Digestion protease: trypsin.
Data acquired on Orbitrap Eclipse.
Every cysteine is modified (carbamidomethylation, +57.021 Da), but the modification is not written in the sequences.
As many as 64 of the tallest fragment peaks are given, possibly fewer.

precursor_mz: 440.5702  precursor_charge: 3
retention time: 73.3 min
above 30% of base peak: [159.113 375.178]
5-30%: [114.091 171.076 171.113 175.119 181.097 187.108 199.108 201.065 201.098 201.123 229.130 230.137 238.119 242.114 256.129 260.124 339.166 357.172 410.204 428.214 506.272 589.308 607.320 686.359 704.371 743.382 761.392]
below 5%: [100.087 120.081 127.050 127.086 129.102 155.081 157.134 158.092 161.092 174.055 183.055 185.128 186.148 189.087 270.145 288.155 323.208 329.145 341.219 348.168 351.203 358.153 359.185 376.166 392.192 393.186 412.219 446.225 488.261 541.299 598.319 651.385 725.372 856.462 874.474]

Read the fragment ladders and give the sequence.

The precursor at m/z 440.5702 with charge 3+ has a neutral mass of 1318.689 Da.

y series | from C-terminus | start H2O + H+ (19.018):
y1 175.119: +156.101 = R
y 393.186: +218.067 = possibly A + M(+15.99), or M + S
y 506.272: +113.086 = L/I
y 607.320: +101.048 = T
y 704.371: +97.051 = P
y 761.392: +57.021 = G
y 874.474: +113.082 = L/I
What remains between the final y ion and the whole peptide (MH+)? 445.22 = unidentified residues

From a start of one proton (1.007), the b ions read from the N-terminal end:
b2 187.108: +186.101 = possibly S + V
b3 288.155: +101.047 = T
b5 446.225: +158.070 = possibly A + S, or G + T

The steps fix <186.101>T<158.070>LGPTL<218.067>R, where a mass stands for residues that they leave open. L is written for L/I.

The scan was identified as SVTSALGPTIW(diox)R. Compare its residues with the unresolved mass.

- SV: calculated 186.100, observed 186.101
- SA: calculated 158.069, observed 158.070
- W(diox): calculated 218.069, observed 218.067
Calculated mass 1318.688 Da; observed 1318.689 Da.

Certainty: high
Ion assignments:
175.119  y1
393.186  y2
506.272  y3
607.320  y4
704.371  y5
761.392  y6
874.474  y7
187.108  b2
288.155  b3
446.225  b5
158.092  y1-NH3
375.178  y2-H2O
488.261  y3-H2O
589.308  y4-H2O
686.359  y5-H2O
743.382  y6-H2O
856.462  y7-H2O
270.145  b3-H2O
428.214  b5-H2O
541.299  b6-H2O
598.319  b7-H2O
159.113  a2
127.086  int. GP-CO
155.081  int. GP
157.134  int. AL-CO
161.092  int. TS-CO
171.076  int. TS-H2O
171.113  int. LG
181.097  int. PT-H2O
185.128  int. AL
189.087  int. TS
199.108  int. PT
201.123  int. VT
238.119  int. GPT-H2O
242.114  int. TSA-H2O
256.129  int. GPT
260.124  int. TSA